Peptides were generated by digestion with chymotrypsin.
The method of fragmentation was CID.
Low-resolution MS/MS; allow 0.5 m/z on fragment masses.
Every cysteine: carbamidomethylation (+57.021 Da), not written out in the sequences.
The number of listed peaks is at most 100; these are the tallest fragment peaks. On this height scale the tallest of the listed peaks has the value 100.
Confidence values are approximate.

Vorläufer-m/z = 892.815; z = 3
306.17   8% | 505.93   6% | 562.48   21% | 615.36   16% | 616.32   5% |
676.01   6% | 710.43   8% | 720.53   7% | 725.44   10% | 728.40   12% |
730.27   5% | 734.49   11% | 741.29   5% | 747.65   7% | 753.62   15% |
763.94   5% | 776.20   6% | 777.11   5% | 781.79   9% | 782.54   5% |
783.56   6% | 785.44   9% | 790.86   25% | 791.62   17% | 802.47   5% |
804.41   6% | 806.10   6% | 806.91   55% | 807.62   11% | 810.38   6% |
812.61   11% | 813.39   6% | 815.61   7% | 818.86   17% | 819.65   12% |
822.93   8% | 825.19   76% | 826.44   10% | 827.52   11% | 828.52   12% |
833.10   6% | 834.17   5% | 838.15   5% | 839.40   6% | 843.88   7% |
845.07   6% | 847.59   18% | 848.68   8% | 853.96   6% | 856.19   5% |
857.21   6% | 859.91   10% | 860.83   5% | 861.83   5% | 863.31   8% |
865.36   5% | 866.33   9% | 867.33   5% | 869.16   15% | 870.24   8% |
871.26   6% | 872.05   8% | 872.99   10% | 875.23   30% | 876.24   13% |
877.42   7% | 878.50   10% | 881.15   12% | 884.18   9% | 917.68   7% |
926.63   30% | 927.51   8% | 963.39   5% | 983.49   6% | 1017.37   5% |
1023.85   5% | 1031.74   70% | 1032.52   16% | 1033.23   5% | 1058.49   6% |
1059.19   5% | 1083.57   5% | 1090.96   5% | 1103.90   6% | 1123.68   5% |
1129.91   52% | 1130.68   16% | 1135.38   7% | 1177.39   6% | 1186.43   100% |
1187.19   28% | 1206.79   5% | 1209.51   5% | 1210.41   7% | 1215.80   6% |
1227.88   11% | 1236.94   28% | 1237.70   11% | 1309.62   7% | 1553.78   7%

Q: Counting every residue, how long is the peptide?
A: Residues: 24.

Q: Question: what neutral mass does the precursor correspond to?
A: Multiplying (m/z − 1.00728) by 3 gives a neutral mass of 2675.423 Da.

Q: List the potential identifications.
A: KVQVGQRVDIPCNAQGTPLPVITW
Reliability: 0.99
Close rivals: -

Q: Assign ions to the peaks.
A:
306.17	y2
615.36	y5
728.40	y6
983.49	y9
1553.78	y14
1123.68	b10
562.48	b10(2+)
783.56	b14(2+)
847.59	b15(2+)
1031.74	b19(2+)
1129.91	b21(2+)
753.62	b21(3+)
1186.43	b22(2+)
1236.94	b23(2+)
710.43	y6-H2O
878.50	b8-NH3
1227.88	b23-H2O(2+)
825.19	y7 or b23(3+)
926.63	y8 or b17(2+)
616.32	y5 iso1

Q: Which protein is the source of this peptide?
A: Hemicentin-1 (HMCN1, Q96RW7), residues 1181 to 1204.

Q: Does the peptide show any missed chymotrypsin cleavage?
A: No missed cleavages.

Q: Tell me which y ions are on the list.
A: y2, y5, y6, y9 and y14.

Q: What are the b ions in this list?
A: b10, b14, b15, b19, b21, b22 and b23.